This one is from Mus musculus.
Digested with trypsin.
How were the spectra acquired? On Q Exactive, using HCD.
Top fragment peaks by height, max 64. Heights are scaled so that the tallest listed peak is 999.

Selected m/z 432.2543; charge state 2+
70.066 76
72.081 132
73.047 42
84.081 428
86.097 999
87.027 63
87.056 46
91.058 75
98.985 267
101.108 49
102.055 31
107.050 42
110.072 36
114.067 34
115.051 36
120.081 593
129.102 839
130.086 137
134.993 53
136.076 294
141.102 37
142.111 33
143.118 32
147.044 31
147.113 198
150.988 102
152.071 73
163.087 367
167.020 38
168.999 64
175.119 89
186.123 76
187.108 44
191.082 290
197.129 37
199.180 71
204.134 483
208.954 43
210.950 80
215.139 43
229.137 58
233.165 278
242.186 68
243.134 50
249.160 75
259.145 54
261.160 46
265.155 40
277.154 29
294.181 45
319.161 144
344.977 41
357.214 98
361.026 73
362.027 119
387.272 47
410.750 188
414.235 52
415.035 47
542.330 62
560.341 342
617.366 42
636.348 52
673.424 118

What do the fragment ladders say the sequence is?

Precursor at m/z 432.2543 and 2+, hence neutral mass 862.494 Da.

From the C-terminus, the y series, with water plus one proton (19.018) as its origin:
y1 147.113: +128.095 = K
y2 204.134: +57.021 = G
y3 319.161: +115.027 = D
y5 560.341: +241.180 = a gap that could be K + L/I
y6 673.424: +113.083 = L/I
End of the y ladder to MH+: 190.08 = F with the terminal +43.01

Putting the steps together: (carb)-FL(241.180 Da)DGK. This is not a full sequence. Any L could be I.

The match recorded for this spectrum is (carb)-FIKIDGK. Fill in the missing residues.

241.180 = KI (calculated 241.179)
The peptide's calculated mass is 862.491 Da.

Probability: 90%
Peaks accounted for:
* 147.113 = y1
* 204.134 = y2
* 319.161 = y3
* 560.341 = y5
* 673.424 = y6
* 191.082 = b1
* 129.102 = y1-H2O
* 130.086 = y1-NH3
* 186.123 = y2-H2O
* 187.108 = y2-NH3
* 414.235 = y4-H2O
* 542.330 = y5-H2O
* 163.087 = a1
* 242.186 = IK internal
* 357.214 = KID internal
* 84.081 = imm. K-NH3
* 86.097 = imm. L/I
* 101.108 = imm. K
* 120.081 = imm. F